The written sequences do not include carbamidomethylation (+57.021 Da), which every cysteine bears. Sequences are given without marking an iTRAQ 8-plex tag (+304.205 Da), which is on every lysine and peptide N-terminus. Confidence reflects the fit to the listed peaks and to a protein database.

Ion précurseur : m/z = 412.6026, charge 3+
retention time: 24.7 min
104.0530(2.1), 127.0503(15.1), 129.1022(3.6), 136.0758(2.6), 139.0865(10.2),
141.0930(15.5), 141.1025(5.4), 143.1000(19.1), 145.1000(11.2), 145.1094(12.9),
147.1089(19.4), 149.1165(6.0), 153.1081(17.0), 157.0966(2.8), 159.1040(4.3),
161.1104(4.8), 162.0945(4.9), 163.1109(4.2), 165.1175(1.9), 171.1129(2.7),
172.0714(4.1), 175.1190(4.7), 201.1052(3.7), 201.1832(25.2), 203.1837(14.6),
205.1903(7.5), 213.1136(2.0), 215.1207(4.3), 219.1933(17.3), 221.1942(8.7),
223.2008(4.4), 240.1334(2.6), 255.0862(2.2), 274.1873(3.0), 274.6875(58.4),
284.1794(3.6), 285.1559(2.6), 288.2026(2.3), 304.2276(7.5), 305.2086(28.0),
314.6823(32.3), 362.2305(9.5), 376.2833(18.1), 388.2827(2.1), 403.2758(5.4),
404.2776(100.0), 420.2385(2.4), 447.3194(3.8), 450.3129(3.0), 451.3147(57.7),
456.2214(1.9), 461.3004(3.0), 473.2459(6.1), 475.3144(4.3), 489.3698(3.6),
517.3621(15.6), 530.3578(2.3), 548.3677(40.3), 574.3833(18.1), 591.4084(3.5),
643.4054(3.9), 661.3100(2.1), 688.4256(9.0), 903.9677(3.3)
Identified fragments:
- 451.3147: y1 +K
- 548.3677: y2 +P
- 274.6875: y2++
- 404.2776: b1 +V
- 461.3004: b2 +G
- 688.4256: b5 +GLG
- 530.3578: y2-H2O
- 376.2833: a1
- 285.1559: internal GGLG
- 305.2086: cleaved tag
Peptide matches:
1) VGGLGPK: 0.80
2) something else: 0.20

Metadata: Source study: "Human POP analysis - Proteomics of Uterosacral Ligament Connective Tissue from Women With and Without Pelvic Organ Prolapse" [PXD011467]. The analysed material came from Homo sapiens. The sample: material: uterosacral ligament connective tissue. Proteolytic enzyme: trypsin. Spectra from Q Exactive.